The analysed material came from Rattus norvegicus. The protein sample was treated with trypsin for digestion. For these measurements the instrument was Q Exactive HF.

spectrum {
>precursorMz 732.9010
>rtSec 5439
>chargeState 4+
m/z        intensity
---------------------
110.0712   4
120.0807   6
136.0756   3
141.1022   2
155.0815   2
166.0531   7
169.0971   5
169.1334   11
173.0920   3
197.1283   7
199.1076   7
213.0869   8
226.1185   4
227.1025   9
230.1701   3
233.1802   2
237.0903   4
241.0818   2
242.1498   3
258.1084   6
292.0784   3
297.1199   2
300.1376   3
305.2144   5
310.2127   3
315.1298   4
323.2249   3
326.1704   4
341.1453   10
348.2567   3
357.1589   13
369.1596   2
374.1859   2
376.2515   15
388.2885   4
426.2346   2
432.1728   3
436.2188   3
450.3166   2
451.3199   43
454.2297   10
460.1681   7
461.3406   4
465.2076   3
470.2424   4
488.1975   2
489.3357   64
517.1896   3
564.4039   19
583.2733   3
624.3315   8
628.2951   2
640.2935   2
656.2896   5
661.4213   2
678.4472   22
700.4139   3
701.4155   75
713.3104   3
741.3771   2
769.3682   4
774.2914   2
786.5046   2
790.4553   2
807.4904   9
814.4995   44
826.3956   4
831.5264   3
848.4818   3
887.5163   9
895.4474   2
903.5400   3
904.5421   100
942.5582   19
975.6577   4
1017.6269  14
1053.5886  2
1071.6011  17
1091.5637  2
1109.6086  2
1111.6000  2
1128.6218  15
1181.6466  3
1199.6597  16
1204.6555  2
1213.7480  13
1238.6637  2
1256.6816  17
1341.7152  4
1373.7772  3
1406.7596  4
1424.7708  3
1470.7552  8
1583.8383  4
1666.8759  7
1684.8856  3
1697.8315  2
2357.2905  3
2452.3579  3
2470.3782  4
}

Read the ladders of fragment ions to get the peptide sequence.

From precursor m/z 732.9010 and charge 4+, the neutral mass comes to 2927.575 Da.

Here is the y series, read from the C-terminus and starting from water plus a proton (19.018):
y1 451.3199: +432.3021 = K(+304.21)
y2 564.4039: +113.0840 = L/I
y3 678.4472: +114.0433 = N
y4 807.4904: +129.0432 = E
y5 904.5421: +97.0517 = P
y6 1017.6269: +113.0848 = L/I
y8 1213.7480: +196.1211 = a gap consistent with P + V
y9 1373.7772: +160.0292 = C(+57.02)
Remainder from the last y ion to MH+: 1554.80 = a gap of unknown composition

Series: b; read from: N-terminus; start: a proton (1.007):
b1 376.2515: +375.2442 = A with the terminal +304.21
b2 489.3357: +113.0842 = L/I
b4 701.4155: +212.0798 = a gap consistent with D + P
b5 814.4995: +113.0840 = L/I
b6 942.5582: +128.0587 = Q
b7 1071.6011: +129.0429 = E
b8 1128.6218: +57.0207 = G
b9 1199.6597: +71.0379 = A
b10 1256.6816: +57.0219 = G
b12 1424.7708: +168.0892 = a gap consistent with A + P

Joining the ladders at b 1424.7708 and y 1373.7772: 131.04 = M

These steps get as far as (tmtpro)-AL<212.0798>LQEGAG<168.0892>MC(cam)<196.1211>LPENLK(tmtpro), leaving the gaps open. Leu and Ile weigh the same, so both are written L.

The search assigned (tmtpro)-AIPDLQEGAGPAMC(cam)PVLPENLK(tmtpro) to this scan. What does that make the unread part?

212.0798: PD, 212.080 by calculation
168.0892: PA, 168.090 by calculation
196.1211: PV, 196.121 by calculation
The whole peptide comes to 2927.575 Da, against 2927.575 measured.

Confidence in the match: firm, 99%
Fragment matches:
  451.3199 y1+
  564.4039 y2+
  678.4472 y3+
  807.4904 y4+
  904.5421 y5+
  1017.6269 y6+
  1213.7480 y8+
  1373.7772 y9+
  376.2515 b1+
  489.3357 b2+
  701.4155 b4+
  814.4995 b5+
  942.5582 b6+
  1071.6011 b7+
  1128.6218 b8+
  1199.6597 b9+
  1256.6816 b10+
  1424.7708 b12+
  661.4213 y3-NH3+
  887.5163 y5-NH3+
  1053.5886 b7-H2O+
  1111.6000 b8-NH3+
  1181.6466 b9-H2O+
  1238.6637 b10-H2O+
  1406.7596 b12-H2O+
  1697.8315 b14-H2O+
  348.2567 a1+
  461.3406 a2+
  786.5046 a5+
  141.1022 PA-CO internal
  155.0815 GP internal
  169.0971 PA internal
  169.1334 PV-CO internal
  197.1283 PV internal
  199.1076 PE-CO internal
  213.0869 PD internal
  226.1185 AGP internal
  227.1025 PE internal
  242.1498 LQ internal
  258.1084 QE internal
  292.0784 MC(cam) internal
  297.1199 QEG-H2O internal
  300.1376 PAM internal
  310.2127 PVL internal
  315.1298 QEG internal
  326.1704 IPD internal
  341.1453 PEN internal
  357.1589 C(cam)PV internal
  454.2297 PDLQ internal
  460.1681 PAMC(cam) internal
  470.2424 C(cam)PVL internal
  488.1975 MC(cam)PV internal
  583.2733 PDLQE internal
  640.2935 PDLQEG internal
  656.2896 PAMC(cam)PV internal
  305.2144 cleaved tag